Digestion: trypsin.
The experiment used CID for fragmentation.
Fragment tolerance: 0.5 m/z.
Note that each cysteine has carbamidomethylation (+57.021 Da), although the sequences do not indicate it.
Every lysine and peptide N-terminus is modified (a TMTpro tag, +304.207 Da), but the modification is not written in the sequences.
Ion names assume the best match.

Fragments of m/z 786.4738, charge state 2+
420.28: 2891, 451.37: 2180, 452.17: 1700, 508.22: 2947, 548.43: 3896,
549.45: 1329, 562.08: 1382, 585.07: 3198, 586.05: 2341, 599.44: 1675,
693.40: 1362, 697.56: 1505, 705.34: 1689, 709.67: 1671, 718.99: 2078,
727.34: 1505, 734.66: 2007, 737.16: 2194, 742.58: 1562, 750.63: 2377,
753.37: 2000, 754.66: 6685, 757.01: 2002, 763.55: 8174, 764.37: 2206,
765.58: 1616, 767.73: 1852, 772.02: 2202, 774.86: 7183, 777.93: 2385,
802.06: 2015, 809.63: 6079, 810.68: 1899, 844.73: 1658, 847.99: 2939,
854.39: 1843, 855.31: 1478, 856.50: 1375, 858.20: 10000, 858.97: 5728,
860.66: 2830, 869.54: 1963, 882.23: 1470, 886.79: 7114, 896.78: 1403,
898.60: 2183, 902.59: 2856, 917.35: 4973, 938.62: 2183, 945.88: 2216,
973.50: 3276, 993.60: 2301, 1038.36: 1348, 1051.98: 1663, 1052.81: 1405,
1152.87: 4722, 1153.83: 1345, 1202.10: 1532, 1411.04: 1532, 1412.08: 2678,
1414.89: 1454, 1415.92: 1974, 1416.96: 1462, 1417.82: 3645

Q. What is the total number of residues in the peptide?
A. Residues: 11.

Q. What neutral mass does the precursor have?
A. From (m/z − 1.00728) × 2 we get 1570.933 Da.

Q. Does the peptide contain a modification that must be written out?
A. No, none to report.

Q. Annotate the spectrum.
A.
763.55 → b4
809.63 → y7
1152.87 → y10
973.50 → b6
420.28 → b1
860.66 → b5
764.37 → b4 13C
938.62 → y8
810.68 → y7 13C
599.44 → y5
1051.98 → y9
1052.81 → y9 13C

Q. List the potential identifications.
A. DTLEPLPTILR 0.98

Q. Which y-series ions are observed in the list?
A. y5, y7, y8, y9 and y10.

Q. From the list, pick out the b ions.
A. b1, b4, b5 and b6.

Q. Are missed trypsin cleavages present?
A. None.

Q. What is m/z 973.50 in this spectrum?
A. Identity of m/z 973.50: b6 - the first 6 residues (DTLEPL), charge 1+.